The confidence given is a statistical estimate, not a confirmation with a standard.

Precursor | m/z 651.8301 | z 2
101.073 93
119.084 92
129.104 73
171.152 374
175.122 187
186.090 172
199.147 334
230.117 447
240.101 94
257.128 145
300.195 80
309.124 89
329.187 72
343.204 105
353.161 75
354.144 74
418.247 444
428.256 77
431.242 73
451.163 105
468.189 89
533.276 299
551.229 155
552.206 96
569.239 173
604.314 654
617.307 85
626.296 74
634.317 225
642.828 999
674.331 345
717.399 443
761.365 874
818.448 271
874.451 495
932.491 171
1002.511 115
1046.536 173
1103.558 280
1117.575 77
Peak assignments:
175.122	y1 +R
418.247	y4 +GSV
533.276	y5 +D
604.314	y6 +A
717.399	y7 +L
818.448	y8 +T
932.491	y9 +N
1046.536	y10 +N
1117.575	y11 +A
186.090	b2 +QG
257.128	b3 +A
240.101	b3-NH3
353.161	b4-H2O
354.144	b4-NH3
468.189	b5-NH3
569.239	b6-NH3
101.073	a1
642.828	precursor-H2O^2
329.187	internal NTL
Assignment: QGANNTLADGSVR
Confidence: 90%
Formula: C51H87N19O21; Monoisotopic mass: 1301.6324 Da; Explained intensity: 51%; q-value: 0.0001; Neutral mass: 1301.646 Da
Apparently also in the isolation window: VVTQLSGGEQQR (2+, m/z 651.36): b2 199.147, b3 300.195, b4 428.256, y3 431.242, y5 617.307, y6 674.331, y7 761.365, y8 874.451, y9 1002.511, y10 1103.558

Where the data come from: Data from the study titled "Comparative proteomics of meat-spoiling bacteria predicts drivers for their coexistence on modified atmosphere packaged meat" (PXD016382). Experimental condition: material: bacterial cells; medium: meat simulation medium; time: exponential growth phase. Cleavage enzyme: trypsin. Acquisition: HCD on Q Exactive HF-X.